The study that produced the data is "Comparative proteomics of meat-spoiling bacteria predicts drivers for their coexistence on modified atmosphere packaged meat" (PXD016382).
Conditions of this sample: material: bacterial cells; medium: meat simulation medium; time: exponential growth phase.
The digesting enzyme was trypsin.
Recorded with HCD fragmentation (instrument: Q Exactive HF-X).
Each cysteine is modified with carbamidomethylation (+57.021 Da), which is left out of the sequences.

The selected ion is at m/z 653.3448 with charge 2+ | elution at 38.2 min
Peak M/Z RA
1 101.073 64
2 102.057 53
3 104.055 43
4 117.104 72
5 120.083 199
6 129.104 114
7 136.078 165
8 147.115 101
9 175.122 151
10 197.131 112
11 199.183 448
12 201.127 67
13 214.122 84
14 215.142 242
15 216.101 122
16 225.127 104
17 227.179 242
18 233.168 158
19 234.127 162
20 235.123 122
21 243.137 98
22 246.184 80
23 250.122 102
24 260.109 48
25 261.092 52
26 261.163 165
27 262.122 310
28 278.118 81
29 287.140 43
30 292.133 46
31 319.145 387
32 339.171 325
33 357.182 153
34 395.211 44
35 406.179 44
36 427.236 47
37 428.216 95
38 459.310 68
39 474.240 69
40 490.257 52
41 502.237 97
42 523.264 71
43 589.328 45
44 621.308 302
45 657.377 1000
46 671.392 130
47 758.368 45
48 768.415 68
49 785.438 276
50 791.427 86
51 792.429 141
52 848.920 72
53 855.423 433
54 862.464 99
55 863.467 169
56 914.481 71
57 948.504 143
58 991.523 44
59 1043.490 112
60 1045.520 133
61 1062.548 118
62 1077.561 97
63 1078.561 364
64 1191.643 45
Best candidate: FLMENPDVGRK
Conf.: 98%
Elemental formula: C57H92N16O17S; Theoretical neutral mass: 1304.6547 Da; Mass error: +15.6 ppm; Matched intensity: 18%; Source protein: DNA gyrase subunit B (gyrB, A0A1D2L125); Location: 372-382; Species: Brochothrix thermosphacta; Order not shown by the fragments: F1-L2, P6-D7, V8-R10
Fragment annotation: y7 (785.438), imm(F) (120.083), b2 (261.163), a2 (233.168), y9 (1045.520), y6 (671.392), y1-H2O (129.104), y1 (147.115), y9++ (523.264), y8 (914.481), y7-NH3 (768.415), y4 (459.310), imm(E) (102.057), imm(M) (104.055)
Likely co-fragmented peptide: ELNYQPNSLAR [z=2] - y1 (175.122), b2 (243.137), b3 (357.182), y6 (657.377), y8 (948.504), y9 (1062.548)